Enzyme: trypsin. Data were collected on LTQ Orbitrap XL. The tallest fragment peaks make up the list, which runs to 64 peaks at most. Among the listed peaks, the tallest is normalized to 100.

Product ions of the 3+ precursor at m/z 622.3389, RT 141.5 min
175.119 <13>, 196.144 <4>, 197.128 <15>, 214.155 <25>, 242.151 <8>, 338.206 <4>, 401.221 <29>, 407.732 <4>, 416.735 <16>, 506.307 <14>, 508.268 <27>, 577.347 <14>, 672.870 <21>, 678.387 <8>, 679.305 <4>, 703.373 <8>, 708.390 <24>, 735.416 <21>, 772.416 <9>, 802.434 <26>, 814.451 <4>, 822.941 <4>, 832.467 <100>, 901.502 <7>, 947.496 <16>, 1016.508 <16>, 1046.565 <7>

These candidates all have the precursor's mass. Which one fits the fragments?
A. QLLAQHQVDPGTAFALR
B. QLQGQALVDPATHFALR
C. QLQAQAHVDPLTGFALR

(A)

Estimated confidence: 0.99
Explained peaks:
175.12: y1+
214.16: a2+
242.15: b2+
338.21: b3-NH3+
401.22: b7-H2O++
407.73: y8-H2O++
416.74: y8++
506.31: y4+
508.27: b9-H2O++
577.35: y5+
678.39: y6+
735.42: y7+
814.45: y8-H2O+
832.47: y8+
947.50: y9+
1016.51: b9-NH3+
1046.57: y10+